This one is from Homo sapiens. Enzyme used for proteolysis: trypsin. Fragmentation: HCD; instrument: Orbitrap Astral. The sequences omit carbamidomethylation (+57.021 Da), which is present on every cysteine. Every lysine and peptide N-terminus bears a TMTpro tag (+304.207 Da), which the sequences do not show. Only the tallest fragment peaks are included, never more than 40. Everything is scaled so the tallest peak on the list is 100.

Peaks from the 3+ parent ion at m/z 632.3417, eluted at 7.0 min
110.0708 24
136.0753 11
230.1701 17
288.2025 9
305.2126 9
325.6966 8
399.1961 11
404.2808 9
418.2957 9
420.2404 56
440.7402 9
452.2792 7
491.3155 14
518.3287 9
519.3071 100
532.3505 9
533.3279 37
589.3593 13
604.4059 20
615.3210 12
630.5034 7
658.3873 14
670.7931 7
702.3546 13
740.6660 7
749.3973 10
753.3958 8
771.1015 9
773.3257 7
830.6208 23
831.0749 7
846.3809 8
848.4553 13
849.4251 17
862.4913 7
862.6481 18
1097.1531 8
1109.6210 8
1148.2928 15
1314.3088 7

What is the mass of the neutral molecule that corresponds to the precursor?
1894.003 Da, i.e. (m/z − 1.00728) × 3.

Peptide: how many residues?
Peptide length = 15 residues.

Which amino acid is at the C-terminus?
R, arginine.

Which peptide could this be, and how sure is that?
VGQCVVVFSQAPSGR
Estimated confidence: 0.99

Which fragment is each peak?
* 305.2126 = cleaved tag
* 399.1961 = y4-NH3
* 404.2808 = b1
* 589.3593 = b3
* 615.3210 = y6
* 702.3546 = y7
* 749.3973 = b4
* 848.4553 = b5
* 849.4251 = y8

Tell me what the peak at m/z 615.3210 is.
The peak at m/z 615.3210 belongs to y6, i.e. the last 6 residues (QAPSGR), charge 1+.

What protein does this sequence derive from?
F-box only protein 42 (FBXO42, Q6P3S6), residues 347 to 361.

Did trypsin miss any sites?
None were missed.